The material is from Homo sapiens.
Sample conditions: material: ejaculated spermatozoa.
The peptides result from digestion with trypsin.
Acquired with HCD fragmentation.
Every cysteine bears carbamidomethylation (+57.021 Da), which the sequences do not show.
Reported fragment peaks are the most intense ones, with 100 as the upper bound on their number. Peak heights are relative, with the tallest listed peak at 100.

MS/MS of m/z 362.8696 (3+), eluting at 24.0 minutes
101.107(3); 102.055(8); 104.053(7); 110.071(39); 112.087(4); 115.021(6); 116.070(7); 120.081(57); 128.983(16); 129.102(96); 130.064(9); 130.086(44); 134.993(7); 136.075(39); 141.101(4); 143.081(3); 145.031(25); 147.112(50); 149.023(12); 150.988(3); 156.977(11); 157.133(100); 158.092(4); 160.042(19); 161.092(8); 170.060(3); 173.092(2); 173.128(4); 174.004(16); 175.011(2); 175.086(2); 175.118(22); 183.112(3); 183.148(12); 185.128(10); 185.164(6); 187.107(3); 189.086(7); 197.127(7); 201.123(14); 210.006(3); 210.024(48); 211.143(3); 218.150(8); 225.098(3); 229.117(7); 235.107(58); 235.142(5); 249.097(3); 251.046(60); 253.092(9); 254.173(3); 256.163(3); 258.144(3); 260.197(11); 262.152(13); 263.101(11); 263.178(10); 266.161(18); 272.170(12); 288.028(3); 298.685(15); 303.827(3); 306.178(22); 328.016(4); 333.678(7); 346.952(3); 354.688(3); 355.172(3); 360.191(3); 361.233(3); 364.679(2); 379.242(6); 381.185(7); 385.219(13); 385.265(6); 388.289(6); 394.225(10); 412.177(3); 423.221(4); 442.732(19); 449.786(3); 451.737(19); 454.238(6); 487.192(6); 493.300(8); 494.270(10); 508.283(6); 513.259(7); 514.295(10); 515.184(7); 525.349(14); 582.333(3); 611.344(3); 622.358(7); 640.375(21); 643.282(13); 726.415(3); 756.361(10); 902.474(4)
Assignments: 147.112 [y1]; 260.197 [y2]; 388.289 [y3]; 525.349 [y4]; 263.178 [y4^2]; 640.375 [y5]; 394.225 [y6^2]; 902.474 [y7]; 451.737 [y7^2]; 508.283 [y8^2]; 185.128 [b2]; 129.102 [y1-H2O]; 130.086 [y1-NH3]; 385.219 [y6-H2O^2]; 442.732 [y7-H2O^2]; 157.133 [a2]; 379.242 [internal HKL]; 381.185 [internal DHK]; 494.270 [internal DHKL]; 515.184 [internal DFDH]; 101.107 [immonium K]; 110.071 [immonium H]; 120.081 [immonium F]
Peptide: AIDFDHKLK
Match probability: 0.99
Alternative assignments: none found
Modified residues: none
Explained intensity: 44%
Precursor neutral mass: 1085.587 Da